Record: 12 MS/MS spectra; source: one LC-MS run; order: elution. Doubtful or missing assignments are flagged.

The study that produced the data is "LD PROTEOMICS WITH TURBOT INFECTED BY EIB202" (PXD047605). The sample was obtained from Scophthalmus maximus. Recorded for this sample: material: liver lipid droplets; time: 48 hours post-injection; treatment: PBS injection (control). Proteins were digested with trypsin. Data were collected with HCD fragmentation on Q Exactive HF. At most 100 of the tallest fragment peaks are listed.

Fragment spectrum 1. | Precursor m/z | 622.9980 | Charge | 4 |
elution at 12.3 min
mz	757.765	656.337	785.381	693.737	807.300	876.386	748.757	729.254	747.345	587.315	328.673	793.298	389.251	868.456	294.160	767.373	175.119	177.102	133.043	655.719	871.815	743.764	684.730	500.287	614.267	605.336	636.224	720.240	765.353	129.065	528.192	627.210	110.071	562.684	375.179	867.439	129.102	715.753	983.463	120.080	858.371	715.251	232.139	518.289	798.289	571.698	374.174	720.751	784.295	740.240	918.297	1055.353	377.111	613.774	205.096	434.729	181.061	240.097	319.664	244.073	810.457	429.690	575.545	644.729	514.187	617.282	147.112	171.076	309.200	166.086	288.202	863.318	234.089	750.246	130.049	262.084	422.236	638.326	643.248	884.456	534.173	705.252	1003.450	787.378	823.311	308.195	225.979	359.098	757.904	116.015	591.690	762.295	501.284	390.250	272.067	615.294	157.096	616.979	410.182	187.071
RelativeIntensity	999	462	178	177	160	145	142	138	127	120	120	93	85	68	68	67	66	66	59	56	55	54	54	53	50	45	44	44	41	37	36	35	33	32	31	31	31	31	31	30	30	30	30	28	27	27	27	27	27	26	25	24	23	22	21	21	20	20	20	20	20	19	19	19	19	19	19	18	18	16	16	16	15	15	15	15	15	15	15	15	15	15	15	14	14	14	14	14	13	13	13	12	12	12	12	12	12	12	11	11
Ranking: no reliable match

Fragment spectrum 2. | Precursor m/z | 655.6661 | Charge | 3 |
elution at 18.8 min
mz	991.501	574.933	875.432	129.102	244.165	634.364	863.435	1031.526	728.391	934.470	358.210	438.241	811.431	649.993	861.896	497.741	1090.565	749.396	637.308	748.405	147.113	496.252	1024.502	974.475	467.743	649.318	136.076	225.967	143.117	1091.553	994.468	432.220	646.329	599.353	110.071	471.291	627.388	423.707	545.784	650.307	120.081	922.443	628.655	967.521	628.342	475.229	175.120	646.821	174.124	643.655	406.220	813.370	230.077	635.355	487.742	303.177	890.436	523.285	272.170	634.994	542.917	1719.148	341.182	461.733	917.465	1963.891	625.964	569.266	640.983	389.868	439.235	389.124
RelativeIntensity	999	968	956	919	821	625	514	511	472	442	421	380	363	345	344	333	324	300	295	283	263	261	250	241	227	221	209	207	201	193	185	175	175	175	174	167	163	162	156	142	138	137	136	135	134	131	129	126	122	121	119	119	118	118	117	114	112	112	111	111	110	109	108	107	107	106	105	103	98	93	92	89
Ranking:
- RPPSPVN[Deamidated]NAGVM[Oxidation]EQLNPK, weak
- RPPSPVNN[Deamidated]AGVM[Oxidation]EQLNPK, weak
Too few site-determining ions to place the modification firmly.
Peak annotations for the leading candidate: 129.102 (y1-H2O); 147.113 (y1); 230.077 (internal N[Deamidated]N); 244.165 (y2); 341.182 (y3-NH3); 358.210 (y3); 423.707 (b8-NH3++); 432.220 (b8++); 438.241 (b4); 467.743 (b9++); 471.291 (y4); 487.742 (b10-NH3++); 496.252 (b10++); 545.784 (b11++); 599.353 (y5); 634.364 (b6); 649.993 (p-NH3+++); 728.391 (y6); 749.396 (b7); 811.431 (y7-CH4SO); 863.435 (b8); 875.432 (y7); 917.465 (b9-NH3); 934.470 (b9); 967.521 (y9-CH4SO); 974.475 (b10-NH3); 991.501 (b10); 1031.526 (y9); 1090.565 (b11)

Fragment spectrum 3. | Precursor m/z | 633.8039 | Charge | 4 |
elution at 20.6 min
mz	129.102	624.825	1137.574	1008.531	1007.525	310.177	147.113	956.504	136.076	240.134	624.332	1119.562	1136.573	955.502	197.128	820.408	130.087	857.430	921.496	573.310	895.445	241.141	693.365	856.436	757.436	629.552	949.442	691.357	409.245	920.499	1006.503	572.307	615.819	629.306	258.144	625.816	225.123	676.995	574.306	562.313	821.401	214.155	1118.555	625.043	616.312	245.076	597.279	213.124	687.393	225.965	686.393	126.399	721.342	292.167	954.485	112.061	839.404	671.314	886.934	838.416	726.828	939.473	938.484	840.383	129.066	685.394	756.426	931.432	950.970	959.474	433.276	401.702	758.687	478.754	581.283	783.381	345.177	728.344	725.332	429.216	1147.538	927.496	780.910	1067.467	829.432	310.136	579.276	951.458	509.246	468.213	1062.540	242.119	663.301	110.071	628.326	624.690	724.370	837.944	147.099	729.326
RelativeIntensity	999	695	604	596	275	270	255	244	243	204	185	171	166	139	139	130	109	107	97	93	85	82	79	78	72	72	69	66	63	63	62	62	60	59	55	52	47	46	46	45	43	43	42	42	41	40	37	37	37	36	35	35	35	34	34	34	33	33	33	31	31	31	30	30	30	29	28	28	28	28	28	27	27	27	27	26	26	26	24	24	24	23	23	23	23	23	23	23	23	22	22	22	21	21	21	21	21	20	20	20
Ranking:
- QLEDEQNN[Deamidated]LKEQLEEEESAKK, weak
- QLEDEQN[Deamidated]NLKEQLEEEESAKK, weak
Too few site-determining ions to place the modification firmly.
Peak annotations for the leading candidate: 129.102 (y1-H2O); 130.087 (y1-NH3); 147.113 (y1); 214.155 (a2); 225.123 (b2-NH3); 401.702 (y7-H2O++); 433.276 (y4); 468.213 (b4-H2O); 562.313 (y5); 629.306 (p-H2O++++); 629.552 (p-NH3++++); 663.301 (b11-NH3++); 691.357 (y6); 721.342 (y18+++); 724.370 (y12++); 726.828 (b12-H2O++); 780.910 (y13++); 783.381 (b13-H2O++); 820.408 (y7); 829.432 (y14-H2O++); 838.416 (y14++); 886.934 (y15-NH3++); 895.445 (y15++); 931.432 (y8-H2O); 949.442 (y8); 950.970 (y16-NH3++); 959.474 (y16++); 1062.540 (y9); 1067.467 (b9-H2O)

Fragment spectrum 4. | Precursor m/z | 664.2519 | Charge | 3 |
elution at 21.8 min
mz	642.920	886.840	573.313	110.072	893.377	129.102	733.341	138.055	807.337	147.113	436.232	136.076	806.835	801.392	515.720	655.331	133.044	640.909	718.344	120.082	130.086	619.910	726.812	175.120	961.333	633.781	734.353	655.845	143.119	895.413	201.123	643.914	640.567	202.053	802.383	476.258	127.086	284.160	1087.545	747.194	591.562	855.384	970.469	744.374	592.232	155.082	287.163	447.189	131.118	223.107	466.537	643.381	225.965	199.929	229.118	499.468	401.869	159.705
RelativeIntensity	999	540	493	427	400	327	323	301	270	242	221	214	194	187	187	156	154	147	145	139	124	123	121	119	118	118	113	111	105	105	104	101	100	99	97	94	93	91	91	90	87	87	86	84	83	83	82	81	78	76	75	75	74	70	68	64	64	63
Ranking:
- AM[Oxidation]C[Carbamidomethyl]C[Carbamidomethyl]ADLTHC[Carbamidomethyl]C[Carbamidomethyl]PPGFR, carrying a sodium ion in place of a proton (+21.982 Da) at an undetermined site, strong
Peak annotations: 110.072 (imm(H)); 120.082 (imm(F)); 133.044 (imm(C(cam))); 155.082 (b2-CH4SO); 175.120 (y1); 287.163 (y5++); 447.189 (y7++); 476.258 (y4); 515.720 (y8++); 573.313 (y5); 591.562 (y14+++); 642.920 (p-CH4SO+++); 726.812 (y12++); 733.341 (y6); 747.194 (b6); 806.835 (y13++); 807.337 (y13++ isotope); 886.840 (y14++); 893.377 (y7); 961.333 (b8)

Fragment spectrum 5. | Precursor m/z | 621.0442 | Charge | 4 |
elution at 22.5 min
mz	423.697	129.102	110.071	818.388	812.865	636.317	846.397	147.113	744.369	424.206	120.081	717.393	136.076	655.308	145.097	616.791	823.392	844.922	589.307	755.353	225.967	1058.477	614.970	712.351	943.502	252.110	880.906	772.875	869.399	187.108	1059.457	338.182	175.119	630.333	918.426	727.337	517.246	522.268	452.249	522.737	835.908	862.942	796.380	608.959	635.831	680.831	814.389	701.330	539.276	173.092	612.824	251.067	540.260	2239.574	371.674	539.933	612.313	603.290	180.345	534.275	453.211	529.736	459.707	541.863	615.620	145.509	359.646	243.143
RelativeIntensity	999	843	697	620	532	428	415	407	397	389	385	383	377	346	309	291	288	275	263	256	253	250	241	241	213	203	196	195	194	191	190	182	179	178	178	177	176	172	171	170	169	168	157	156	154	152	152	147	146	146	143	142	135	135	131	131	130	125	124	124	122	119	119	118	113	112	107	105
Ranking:
- KVC[Carbamidomethyl]ELNIN[Deamidated]TVHNPDPC[Carbamidomethyl]HGTFK, strong
- KVC[Carbamidomethyl]ELNINTVHN[Deamidated]PDPC[Carbamidomethyl]HGTFK, very weak
Too few site-determining ions to place the modification firmly.
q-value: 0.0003
Peak annotations for the leading candidate: 110.071 (imm(H)); 120.081 (imm(F)); 129.102 (y1-H2O); 147.113 (y1); 252.110 (internal HN); 338.182 (internal TVH); 423.697 (y7++); 452.249 (y4); 453.211 (internal N[Deamidated]TVH); 517.246 (b4); 529.736 (y9++); 589.307 (y5); 612.313 (b5-H2O); 616.791 (p-NH3++++); 630.333 (b5); 712.351 (b12++); 727.337 (b6-NH3); 744.369 (b6); 755.353 (y13++); 812.865 (y14++); 818.388 (b14++); 846.397 (y7); 869.399 (y15++); 1058.477 (y9)

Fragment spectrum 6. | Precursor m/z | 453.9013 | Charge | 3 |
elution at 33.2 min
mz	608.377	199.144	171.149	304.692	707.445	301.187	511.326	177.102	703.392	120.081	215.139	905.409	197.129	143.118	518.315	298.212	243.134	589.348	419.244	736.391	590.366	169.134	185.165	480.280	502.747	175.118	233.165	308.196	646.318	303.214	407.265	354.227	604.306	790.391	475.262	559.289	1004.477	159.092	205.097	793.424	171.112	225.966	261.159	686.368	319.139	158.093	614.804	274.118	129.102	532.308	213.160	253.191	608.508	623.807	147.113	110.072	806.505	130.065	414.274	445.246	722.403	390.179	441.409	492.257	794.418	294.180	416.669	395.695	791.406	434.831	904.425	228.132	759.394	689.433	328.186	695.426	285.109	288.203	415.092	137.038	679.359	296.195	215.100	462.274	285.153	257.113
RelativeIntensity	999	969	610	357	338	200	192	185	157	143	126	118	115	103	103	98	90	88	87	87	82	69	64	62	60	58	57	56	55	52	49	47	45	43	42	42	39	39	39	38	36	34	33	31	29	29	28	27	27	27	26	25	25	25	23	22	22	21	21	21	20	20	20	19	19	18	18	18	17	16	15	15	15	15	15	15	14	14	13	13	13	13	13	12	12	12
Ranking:
- IELVDWEGN[Deamidated]KR, strong
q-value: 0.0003
Peak annotations: 158.093 (y1-NH3); 159.092 (imm(W)); 175.118 (y1); 215.139 (a2); 243.134 (b2); 303.214 (y2); 395.695 (y6++); 475.262 (y4); 502.747 (y8++); 559.289 (y9++); 604.306 (y5); 614.804 (y10-H2O++); 623.807 (y10++); 790.391 (y6); 905.409 (y7); 1004.477 (y8)

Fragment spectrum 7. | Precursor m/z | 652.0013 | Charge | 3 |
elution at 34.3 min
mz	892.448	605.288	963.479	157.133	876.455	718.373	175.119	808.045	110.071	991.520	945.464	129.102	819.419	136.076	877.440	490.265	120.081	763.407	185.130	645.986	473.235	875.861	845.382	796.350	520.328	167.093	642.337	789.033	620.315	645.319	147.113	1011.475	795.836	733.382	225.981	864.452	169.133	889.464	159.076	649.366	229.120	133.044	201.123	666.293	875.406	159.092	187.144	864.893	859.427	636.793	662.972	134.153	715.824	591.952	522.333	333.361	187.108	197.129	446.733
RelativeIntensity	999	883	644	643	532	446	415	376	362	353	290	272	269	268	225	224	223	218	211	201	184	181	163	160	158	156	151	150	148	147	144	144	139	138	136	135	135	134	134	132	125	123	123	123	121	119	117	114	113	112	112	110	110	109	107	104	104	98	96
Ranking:
- ILH[Carbamidomethyl]VEGGEVSGTIDDSIR, weak
- [Carbamidomethyl]-ILHVEGGEVSGTIDDSIR, very weak
Too few site-determining ions to place the modification firmly.
Peak annotations for the leading candidate: 110.071 (imm(H)); 159.076 (internal GT); 175.119 (y1); 187.108 (internal VS); 201.123 (internal SI); 229.120 (internal VE); 446.733 (b8++); 473.235 (y4-NH3); 490.265 (y4); 520.328 (b4); 605.288 (y5); 645.986 (p-H2O+++); 649.366 (b5); 718.373 (y6); 763.407 (b7); 819.419 (y7); 859.427 (y8-NH3); 864.452 (a8); 876.455 (y8); 892.448 (b8); 945.464 (y9-H2O); 963.479 (y9); 991.520 (b9)

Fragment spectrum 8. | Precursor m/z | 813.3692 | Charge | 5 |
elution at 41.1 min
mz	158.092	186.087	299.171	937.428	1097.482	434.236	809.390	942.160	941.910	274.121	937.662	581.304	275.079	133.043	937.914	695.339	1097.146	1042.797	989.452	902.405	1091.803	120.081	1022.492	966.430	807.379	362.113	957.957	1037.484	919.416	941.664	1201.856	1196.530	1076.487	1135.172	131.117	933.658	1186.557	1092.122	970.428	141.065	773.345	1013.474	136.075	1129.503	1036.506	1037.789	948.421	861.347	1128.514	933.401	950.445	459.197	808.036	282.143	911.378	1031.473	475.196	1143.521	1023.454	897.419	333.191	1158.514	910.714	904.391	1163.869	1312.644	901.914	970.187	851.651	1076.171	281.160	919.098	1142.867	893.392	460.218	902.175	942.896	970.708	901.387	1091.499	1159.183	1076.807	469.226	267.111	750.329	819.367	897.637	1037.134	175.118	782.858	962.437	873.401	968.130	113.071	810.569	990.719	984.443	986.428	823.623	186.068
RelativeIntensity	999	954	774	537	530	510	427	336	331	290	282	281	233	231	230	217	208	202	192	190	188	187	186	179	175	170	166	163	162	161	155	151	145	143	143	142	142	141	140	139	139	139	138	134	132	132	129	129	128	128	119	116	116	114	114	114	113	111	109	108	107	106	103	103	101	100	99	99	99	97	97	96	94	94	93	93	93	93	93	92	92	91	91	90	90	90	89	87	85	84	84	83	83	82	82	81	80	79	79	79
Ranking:
- NALC[Carbamidomethyl]NSLYC[Carbamidomethyl]PDHM[Oxidation]VDNVQSEHLHQFVQNNFTSAR via the M+1 peak, weak
- NALC[Carbamidomethyl]NSLYC[Carbamidomethyl]PDHM[Oxidation]VDNVQ[Deamidated]SEHLHQFVQNNFTSAR, very weak
- NALC[Carbamidomethyl]NSLYC[Carbamidomethyl]PDHM[Oxidation]VDN[Deamidated]VQSEHLHQFVQNNFTSAR, very weak
The extra dalton could be deamidation or an isotope peak.
Peak annotations for the leading candidate: 120.081 (imm(F)); 133.043 (imm(C(cam))); 136.075 (imm(Y)); 158.092 (a2); 175.118 (y1); 186.087 (b2); 281.160 (b3-H2O); 282.143 (b3-NH3); 299.171 (b3); 333.191 (y3); 362.113 (internal C[Carbamidomethyl]NS); 434.236 (y4); 459.197 (b4); 460.218 (y8-H2O++); 469.226 (y8++); 475.196 (internal LC[Carbamidomethyl]NS); 581.304 (y5); 695.339 (y6); 809.390 (y7); 919.416 (b8-NH3); 957.957 (y16++); 989.452 (y25+++); 1013.474 (y17-NH3++); 1036.506 (y9); 1042.797 (y26+++); 1097.146 (y27+++); 1097.482 (y27+++ isotope); 1163.869 (y29+++); 1201.856 (y30+++)

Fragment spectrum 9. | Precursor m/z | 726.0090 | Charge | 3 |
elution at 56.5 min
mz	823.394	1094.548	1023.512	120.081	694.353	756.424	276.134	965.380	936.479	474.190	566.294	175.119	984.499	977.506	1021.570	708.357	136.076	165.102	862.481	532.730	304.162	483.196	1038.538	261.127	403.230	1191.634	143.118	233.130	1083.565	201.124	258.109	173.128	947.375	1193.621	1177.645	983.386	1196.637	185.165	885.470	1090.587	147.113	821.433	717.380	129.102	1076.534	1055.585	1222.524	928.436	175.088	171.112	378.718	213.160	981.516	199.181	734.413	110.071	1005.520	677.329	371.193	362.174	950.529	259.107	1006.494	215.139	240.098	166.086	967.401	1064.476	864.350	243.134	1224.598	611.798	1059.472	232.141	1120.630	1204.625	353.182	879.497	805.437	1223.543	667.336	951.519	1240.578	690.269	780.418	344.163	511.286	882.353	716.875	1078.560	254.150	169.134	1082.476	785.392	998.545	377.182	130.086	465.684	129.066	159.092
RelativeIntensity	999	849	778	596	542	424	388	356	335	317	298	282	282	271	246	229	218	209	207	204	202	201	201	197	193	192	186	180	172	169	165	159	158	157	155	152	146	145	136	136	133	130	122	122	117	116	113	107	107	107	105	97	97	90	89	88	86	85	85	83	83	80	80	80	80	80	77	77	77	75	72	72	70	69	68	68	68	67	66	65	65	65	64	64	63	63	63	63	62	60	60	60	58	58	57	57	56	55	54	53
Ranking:
- FQTSN[Deamidated]SDTTVASLEQYVER, strong
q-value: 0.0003
Peak annotations: 120.081 (imm(F)); 136.076 (imm(Y)); 143.118 (internal VA-CO); 171.112 (internal VA); 173.128 (internal TV-CO); 175.119 (y1); 201.124 (internal TV); 215.139 (internal LE-CO); 240.098 (internal EQ-H2O); 243.134 (internal LE); 258.109 (internal EQ); 259.107 (b2-NH3); 276.134 (b2); 304.162 (y2); 353.182 (internal LEQ-H2O); 371.193 (internal LEQ); 377.182 (b3); 403.230 (y3); 566.294 (y4); 677.329 (y5-NH3); 694.353 (y5); 823.394 (y6); 882.353 (b8); 936.479 (y7); 965.380 (b9-H2O); 1006.494 (y8-NH3); 1023.512 (y8); 1076.534 (y9-H2O); 1094.548 (y9); 1193.621 (y10); 1222.524 (b12-H2O)

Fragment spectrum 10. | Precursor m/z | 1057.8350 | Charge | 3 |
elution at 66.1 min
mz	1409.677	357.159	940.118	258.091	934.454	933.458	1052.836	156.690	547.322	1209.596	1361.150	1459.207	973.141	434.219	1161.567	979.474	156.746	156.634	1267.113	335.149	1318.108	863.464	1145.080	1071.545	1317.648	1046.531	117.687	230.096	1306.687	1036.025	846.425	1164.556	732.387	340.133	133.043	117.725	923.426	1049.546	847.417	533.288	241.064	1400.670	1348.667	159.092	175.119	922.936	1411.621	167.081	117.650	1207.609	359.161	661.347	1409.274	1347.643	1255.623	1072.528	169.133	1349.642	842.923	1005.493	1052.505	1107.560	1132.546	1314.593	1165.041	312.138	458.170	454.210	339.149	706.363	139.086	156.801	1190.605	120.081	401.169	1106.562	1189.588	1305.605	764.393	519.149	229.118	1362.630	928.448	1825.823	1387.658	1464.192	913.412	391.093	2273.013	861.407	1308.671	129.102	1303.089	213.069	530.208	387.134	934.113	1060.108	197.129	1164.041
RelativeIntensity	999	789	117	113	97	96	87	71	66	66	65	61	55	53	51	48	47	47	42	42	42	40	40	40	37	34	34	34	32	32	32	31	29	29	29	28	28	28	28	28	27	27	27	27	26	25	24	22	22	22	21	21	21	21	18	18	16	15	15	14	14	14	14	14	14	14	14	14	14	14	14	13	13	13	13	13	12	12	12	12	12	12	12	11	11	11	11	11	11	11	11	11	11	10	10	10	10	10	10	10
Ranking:
- VELLHN[Deamidated]GVWGTVC[Carbamidomethyl]DDQWDISNAQVVC[Carbamidomethyl]R, strong
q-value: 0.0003
Peak annotations: 133.043 (imm(C(cam))); 159.092 (imm(W)); 175.119 (y1); 229.118 (b2); 335.149 (y2); 434.219 (y3); 533.288 (y4); 661.347 (y5); 732.387 (y6); 764.393 (b7); 846.425 (y7); 863.464 (b8); 933.458 (y8); 934.454 (y8 isotope); 1046.531 (y9); 1049.546 (b9); 1106.562 (b10); 1107.560 (b10 isotope); 1161.567 (y10); 1207.609 (b11); 1306.687 (b12); 1347.643 (y11)

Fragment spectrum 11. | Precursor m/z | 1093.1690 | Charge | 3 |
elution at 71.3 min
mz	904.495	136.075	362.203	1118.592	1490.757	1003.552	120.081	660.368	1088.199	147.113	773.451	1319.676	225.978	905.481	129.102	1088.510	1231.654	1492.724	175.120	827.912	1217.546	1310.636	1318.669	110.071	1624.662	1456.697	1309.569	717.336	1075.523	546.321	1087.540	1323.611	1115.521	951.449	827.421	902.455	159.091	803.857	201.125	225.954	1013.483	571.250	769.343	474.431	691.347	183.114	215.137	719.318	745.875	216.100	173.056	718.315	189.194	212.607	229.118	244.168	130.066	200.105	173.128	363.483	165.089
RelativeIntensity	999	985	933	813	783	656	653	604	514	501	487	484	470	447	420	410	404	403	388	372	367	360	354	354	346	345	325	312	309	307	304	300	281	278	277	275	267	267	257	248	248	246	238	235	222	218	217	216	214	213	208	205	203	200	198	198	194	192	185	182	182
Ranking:
- LDPVHQSWEDTNDSYN[Deamidated]GSLDVMLNAISQK, moderate
Peak annotations: 110.071 (imm(H)); 129.102 (y1-H2O); 136.075 (imm(Y)); 147.113 (y1); 159.091 (imm(W)); 173.056 (internal N[Deamidated]G); 201.125 (a2); 216.100 (internal QS); 229.118 (b2); 362.203 (y3); 546.321 (y5); 660.368 (y6); 745.875 (y14++); 769.343 (b13++); 773.451 (y7); 803.857 (b14-H2O++); 827.421 (y15++); 904.495 (y8); 1003.552 (y9); 1118.592 (y10); 1231.654 (y11); 1309.569 (b23++); 1490.757 (y14); 1624.662 (b14)

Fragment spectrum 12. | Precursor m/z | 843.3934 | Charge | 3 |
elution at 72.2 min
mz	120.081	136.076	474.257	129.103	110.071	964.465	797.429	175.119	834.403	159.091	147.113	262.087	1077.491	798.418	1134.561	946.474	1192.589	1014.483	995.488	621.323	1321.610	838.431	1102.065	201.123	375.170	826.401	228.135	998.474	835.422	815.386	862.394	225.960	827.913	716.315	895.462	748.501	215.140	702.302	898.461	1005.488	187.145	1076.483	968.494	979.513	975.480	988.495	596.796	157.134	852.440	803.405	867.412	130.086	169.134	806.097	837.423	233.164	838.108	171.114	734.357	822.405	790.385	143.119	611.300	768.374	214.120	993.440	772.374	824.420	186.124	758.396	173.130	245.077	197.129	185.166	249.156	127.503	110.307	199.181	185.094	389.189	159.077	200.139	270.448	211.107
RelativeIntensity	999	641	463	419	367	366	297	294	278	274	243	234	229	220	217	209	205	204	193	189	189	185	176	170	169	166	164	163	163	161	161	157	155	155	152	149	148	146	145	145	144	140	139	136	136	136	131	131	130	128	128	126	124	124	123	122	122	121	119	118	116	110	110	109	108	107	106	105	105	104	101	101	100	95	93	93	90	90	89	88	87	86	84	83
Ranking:
- NM[Oxidation]IPFDQMTIEDLN[Deamidated]EVFPETK, strong
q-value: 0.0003
Peak annotations: 120.081 (imm(F)); 129.103 (y1-H2O); 130.086 (y1-NH3); 147.113 (y1); 262.087 (b2); 375.170 (b3); 474.257 (y4); 596.796 (y10++); 621.323 (y5); 716.315 (b6-H2O); 768.374 (y13++); 964.465 (y8); 1077.491 (y18++); 1192.589 (y10); 1321.610 (y11)